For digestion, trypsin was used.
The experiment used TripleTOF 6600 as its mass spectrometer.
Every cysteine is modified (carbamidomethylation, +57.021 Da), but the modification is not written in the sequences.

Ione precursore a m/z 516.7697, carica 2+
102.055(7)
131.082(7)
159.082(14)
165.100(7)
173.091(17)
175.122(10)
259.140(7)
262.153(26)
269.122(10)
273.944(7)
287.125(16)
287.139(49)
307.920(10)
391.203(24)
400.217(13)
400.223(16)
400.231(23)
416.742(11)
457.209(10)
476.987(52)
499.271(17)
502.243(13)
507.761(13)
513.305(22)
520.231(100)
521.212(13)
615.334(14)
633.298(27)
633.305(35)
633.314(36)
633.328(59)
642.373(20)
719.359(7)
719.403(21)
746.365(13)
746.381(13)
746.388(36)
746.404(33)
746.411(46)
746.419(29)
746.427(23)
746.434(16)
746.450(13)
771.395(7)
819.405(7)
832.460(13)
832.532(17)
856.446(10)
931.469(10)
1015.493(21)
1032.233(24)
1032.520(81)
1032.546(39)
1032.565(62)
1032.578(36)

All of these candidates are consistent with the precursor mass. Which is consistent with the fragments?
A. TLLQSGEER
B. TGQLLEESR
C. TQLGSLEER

Option: B; peptide: TGQLLEESR.

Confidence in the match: secure
Peaks accounted for:
- imm. E, 102.055
- a2+, 131.082
- b2+, 159.082
- y1+, 175.122
- a3+, 259.140
- y2+, 262.153
- b3-H2O+, 269.122
- b3+, 287.139
- y3+, 391.203
- b4+, 400.217
- y4-H2O+, 502.243
- prec-H2O++, 507.761
- b5+, 513.305
- y4+, 520.231
- y5-H2O+, 615.334
- y5+, 633.314
- y6+, 746.404
- b7+, 771.395
- y7-H2O+, 856.446
- y8+, 931.469
- prec+, 1032.546